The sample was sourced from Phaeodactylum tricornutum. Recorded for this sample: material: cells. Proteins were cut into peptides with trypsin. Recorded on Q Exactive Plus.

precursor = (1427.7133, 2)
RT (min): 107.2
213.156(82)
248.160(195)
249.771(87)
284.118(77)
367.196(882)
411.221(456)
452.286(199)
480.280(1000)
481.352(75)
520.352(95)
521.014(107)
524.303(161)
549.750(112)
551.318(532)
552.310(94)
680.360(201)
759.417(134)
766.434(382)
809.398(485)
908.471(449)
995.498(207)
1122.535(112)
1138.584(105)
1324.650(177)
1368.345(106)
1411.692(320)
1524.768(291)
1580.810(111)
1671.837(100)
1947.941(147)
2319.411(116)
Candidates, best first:
* (pyro)-QALAIAEEVSSTFLSGESDAVELLYTK (almost certain, 99%)
Mods: cyclisation to pyroglutamate on the N-terminus; Calculated mass: 2853.4172 Da; Precursor mass error: -1.8 ppm; Explained intensity: 81%; Cleavages seen: 16 of 26; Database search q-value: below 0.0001; Species: Phaeodactylum tricornutum
Fragment ions: 248.160 -> y(2); 367.196 -> b(4); 411.221 -> y(3); 452.286 -> a(5); 480.280 -> b(5); 524.303 -> y(4); 551.318 -> b(6); 680.360 -> b(7); 766.434 -> y(6); 809.398 -> b(8); 908.471 -> b(9); 995.498 -> b(10); 1138.584 -> y(10); 1324.650 -> y(12); 1411.692 -> y(13); 1524.768 -> y(14); 1671.837 -> y(15)